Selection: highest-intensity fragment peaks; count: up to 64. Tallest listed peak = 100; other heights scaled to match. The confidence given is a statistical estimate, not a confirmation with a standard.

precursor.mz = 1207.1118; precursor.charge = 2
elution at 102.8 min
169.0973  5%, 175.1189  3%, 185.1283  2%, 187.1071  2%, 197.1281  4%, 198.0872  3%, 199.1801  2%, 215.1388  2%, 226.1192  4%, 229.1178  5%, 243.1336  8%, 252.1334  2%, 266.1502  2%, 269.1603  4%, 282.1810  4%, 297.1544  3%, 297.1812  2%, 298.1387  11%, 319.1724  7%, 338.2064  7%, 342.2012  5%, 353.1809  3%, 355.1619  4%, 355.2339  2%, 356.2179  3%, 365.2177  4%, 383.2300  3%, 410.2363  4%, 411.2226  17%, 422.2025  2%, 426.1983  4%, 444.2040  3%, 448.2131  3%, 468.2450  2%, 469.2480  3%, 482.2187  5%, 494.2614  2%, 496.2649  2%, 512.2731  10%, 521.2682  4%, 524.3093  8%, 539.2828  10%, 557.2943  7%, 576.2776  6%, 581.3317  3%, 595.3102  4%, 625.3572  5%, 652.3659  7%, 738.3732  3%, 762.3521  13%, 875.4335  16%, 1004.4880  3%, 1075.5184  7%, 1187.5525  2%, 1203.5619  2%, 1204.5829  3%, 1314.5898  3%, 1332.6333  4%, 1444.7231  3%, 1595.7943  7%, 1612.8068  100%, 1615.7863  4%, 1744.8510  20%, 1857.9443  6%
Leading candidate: AGSVELLMPALQQAELWQESGR
Estimated probability: 0.99
Calculated monoisotopic mass: 2412.2107 Da
Precursor mass error: -0.7 ppm
Share of listed intensity explained: 62%
Annotated peaks:
internal PA: 169.0973
y1: 175.1189
internal AL: 185.1283
internal SV: 187.1071
b3-H2O: 198.0872
internal EL-CO: 215.1388
internal VE: 229.1178
internal EL: 243.1336
internal PAL: 282.1810
b4-H2O: 297.1544
y3: 319.1724
internal ELL-H2O: 338.2064
internal VEL: 342.2012
internal ELL: 356.2179
internal PALQ: 410.2363
b5-H2O: 426.1983
b5: 444.2040
y4: 448.2131
b6-H2O: 539.2828
b6: 557.2943
y5: 576.2776
b7-H2O: 652.3659
y6: 762.3521
y7: 875.4335
y8: 1004.4880
y9: 1075.5184
y10: 1203.5619
y11-NH3: 1314.5898
y12: 1444.7231
y14-NH3: 1595.7943
y14: 1612.8068

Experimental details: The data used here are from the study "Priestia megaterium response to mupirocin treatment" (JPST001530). Species: Priestia megaterium NBRC 15308 = ATCC 14581. Sample details: strain: NBRC 15308 (ATCC 14581). Peptides were produced with trypsin as the protease. Instrument of acquisition: Q Exactive.